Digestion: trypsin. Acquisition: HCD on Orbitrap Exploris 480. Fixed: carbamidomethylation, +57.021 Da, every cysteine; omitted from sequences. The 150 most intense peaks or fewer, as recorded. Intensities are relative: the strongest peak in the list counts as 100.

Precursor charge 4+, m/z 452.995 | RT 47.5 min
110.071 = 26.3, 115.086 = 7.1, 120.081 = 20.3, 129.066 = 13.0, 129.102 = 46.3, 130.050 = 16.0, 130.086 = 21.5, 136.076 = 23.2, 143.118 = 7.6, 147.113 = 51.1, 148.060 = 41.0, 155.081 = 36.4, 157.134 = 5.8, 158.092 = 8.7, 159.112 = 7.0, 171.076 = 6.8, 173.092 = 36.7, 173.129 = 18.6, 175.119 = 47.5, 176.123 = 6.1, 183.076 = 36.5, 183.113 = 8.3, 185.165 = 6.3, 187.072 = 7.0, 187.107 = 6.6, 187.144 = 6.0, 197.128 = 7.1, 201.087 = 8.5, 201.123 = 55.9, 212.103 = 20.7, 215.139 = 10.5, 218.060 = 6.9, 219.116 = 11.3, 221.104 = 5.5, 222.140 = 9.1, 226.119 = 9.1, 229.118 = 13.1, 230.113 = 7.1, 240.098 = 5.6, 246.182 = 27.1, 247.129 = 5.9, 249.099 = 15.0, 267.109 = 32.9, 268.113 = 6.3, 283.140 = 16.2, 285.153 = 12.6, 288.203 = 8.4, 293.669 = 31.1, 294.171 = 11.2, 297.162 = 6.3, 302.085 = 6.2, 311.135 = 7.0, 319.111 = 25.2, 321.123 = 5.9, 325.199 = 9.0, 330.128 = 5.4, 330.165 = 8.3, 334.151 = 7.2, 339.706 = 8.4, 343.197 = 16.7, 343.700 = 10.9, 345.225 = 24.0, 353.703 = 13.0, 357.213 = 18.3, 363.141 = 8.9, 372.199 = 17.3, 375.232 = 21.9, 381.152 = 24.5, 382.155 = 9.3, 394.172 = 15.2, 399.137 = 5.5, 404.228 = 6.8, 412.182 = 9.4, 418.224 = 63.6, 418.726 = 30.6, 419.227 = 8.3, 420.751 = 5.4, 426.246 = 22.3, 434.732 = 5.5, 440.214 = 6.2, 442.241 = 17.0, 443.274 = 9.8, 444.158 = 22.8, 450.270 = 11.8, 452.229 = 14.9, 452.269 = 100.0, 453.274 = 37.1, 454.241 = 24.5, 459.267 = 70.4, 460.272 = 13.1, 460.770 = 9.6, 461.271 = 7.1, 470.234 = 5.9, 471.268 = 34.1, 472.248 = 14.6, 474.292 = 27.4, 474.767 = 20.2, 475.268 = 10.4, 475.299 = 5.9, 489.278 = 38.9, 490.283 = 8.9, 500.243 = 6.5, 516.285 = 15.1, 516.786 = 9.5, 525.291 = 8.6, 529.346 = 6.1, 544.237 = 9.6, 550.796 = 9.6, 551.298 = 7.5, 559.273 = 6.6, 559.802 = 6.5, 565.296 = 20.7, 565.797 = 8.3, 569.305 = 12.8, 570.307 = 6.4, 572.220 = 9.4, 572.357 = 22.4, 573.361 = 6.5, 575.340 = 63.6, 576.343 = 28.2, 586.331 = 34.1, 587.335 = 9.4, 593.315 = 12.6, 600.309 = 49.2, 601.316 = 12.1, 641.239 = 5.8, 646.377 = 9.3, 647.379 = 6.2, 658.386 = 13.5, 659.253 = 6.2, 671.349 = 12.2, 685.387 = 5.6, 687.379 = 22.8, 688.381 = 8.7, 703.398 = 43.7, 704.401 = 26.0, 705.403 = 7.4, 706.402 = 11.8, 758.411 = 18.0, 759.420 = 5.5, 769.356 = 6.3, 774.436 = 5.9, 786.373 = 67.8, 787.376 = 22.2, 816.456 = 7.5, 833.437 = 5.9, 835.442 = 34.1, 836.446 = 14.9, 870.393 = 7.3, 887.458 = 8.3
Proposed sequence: LGRHEIEITSSPNSLR
Match confidence: 0.99
Modified residues: none; Bond coverage: 10 of 15; Order taken from the database: L1-E5
Peak identities:
m/z 110.071: imm. H
m/z 143.118: a2
m/z 158.092: y1-NH3
m/z 175.119: y1
m/z 176.123: y1 iso1
m/z 285.153: y5-NH3^2
m/z 288.203: y2
m/z 293.669: y5^2
m/z 294.171: y5^2 iso1
m/z 297.162: b5^2
m/z 353.703: b6^2
m/z 375.232: y3
m/z 418.224: b7^2
m/z 418.726: b7^2 iso1
m/z 419.227: b7^2 iso2
m/z 471.268: y4-H2O
m/z 472.248: y4-NH3
m/z 474.767: b8^2
m/z 475.268: b8^2 iso1
m/z 489.278: y4
m/z 490.283: y4 iso1
m/z 516.285: b9-H2O^2
m/z 516.786: b9-H2O^2 iso1
m/z 525.291: b9^2
m/z 559.802: b10-H2O^2
m/z 569.305: y5-NH3
m/z 570.307: y5-NH3 iso1
m/z 586.331: y5
m/z 587.335: y5 iso1
m/z 593.315: b5
m/z 706.402: b6
m/z 835.442: b7
m/z 836.446: b7 iso1